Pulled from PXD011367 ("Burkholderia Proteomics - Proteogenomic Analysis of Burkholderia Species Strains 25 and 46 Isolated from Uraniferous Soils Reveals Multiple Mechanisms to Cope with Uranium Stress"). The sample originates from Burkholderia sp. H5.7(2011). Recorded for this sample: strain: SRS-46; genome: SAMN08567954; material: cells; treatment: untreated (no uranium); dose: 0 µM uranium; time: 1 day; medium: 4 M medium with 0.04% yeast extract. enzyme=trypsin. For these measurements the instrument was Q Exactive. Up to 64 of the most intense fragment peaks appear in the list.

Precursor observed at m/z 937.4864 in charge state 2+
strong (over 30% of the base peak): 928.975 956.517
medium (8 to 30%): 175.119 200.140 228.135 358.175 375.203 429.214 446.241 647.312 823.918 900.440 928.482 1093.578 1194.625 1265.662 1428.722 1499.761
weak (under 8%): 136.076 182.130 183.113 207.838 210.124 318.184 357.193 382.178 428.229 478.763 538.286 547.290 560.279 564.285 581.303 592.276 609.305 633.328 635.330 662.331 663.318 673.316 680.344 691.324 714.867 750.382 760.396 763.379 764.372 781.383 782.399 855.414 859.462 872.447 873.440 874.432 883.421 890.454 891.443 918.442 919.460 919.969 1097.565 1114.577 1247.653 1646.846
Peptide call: QVFAYATHPVLSGGAAER
Reliability: high, 99%
Formula: C84H128N24O25
Precursor mass error: +5.3 ppm
Matched intensity: 89%
Bond coverage: 14 of 17
Neutral mass: 1872.958 Da
Annotation: y10 956.517, precursor-NH3^2 928.975, y11 1093.578, y12 1194.625, y13 1265.662, precursor-H2O^2 928.482, b14 1428.722, a2 200.140, y16^2 823.918, b2 228.135, b4-NH3 429.214, b3 375.203, b4 446.241, y7 647.312, b15 1499.761, y1 175.119, b3-NH3 358.175, b8-H2O 900.440, b5-NH3 592.276, y8 760.396, y16 1646.846, y11^2 547.290, b6-NH3 663.318, b4-H2O 428.229, b14^2 714.867, b8 918.442, b7-H2O 763.379, b5 609.305, y9 859.462, b15^2 750.382, y11-H2O^2 538.286, y6 560.279, b6 680.344, y13^2 633.328, b3-H2O 357.193, a8 890.454, b2-H2O 210.124, b7 781.383, imm. Y 136.076, VFA internal 318.184, b6-H2O 662.331, b10 1114.577, FAY internal 382.178, y13-H2O 1247.653, y10^2 478.763